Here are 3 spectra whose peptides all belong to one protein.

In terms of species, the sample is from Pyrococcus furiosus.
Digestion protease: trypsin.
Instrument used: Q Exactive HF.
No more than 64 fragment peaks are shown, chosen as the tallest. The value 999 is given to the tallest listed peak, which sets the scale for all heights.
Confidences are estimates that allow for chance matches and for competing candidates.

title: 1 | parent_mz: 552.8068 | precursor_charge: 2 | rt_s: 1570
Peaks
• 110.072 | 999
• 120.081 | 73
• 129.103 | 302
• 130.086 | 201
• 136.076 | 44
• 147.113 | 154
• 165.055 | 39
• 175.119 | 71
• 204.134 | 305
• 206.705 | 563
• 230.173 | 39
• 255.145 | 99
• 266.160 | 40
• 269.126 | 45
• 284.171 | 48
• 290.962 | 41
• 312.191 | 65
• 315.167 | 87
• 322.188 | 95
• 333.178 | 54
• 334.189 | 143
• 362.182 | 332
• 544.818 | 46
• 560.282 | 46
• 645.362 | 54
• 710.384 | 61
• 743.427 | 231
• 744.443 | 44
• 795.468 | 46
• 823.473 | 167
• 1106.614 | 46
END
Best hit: (-17.03)-QIHPTIVEGK
Estimated confidence: very strong
Matched peaks: Imm-H (110.072); y1-H2O (129.103); y1-NH3 (130.086); y1 (147.113); y2 (204.134); int PTI (312.191); y3-H2O (315.167); y3 (333.178); a3 (334.189); b3 (362.182); b5 (560.282); y7 (743.427)

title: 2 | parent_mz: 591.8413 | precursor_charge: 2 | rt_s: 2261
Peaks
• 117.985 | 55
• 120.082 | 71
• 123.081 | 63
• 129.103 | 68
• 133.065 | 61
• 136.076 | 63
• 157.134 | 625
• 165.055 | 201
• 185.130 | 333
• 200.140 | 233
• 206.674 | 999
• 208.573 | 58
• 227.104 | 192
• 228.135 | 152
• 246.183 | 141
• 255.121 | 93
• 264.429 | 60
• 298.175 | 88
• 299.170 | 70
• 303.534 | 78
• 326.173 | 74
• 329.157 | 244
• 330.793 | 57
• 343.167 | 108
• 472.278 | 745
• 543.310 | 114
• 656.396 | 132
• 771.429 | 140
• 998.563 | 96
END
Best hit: ALNLDLAPEVK
Estimated confidence: very strong
Matched peaks: y1-H2O (129.103); a2 (157.134); b2 (185.130); int LN-CO (200.140); int PE (227.104); int LN (228.135); y2 (246.183); b3 (299.170); int PEV (326.173); y4 (472.278); y5 (543.310); y6 (656.396); y7 (771.429); y9 (998.563)

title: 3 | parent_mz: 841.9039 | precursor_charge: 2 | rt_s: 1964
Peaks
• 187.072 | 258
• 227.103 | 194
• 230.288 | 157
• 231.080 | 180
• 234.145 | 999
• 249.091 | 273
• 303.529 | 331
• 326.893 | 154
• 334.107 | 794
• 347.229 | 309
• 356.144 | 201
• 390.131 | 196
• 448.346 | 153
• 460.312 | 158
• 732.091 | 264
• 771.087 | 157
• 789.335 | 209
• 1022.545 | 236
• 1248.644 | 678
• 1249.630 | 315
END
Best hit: GEM(+15.99)TPEEGVNYIISK
Estimated confidence: very strong
Matched peaks: b2 (187.072); int PE (227.103); int M(+15.99)T-H2O (231.080); y2 (234.145); int M(+15.99)T (249.091); b3 (334.107); y3 (347.229); int PEE (356.144); y4 (460.312); y9 (1022.545); y11 (1248.644)

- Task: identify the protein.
  ABC transporter substrate-binding protein (PFDSM3638_00520, A0A5C0XMH1).

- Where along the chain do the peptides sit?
  QIHPTIVEGK (301-310), ALNLDLAPEVK (435-445), GEMTPEEGVNYIISK (500-514).

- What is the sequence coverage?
  Covered: 36 of 541 residues = 7%.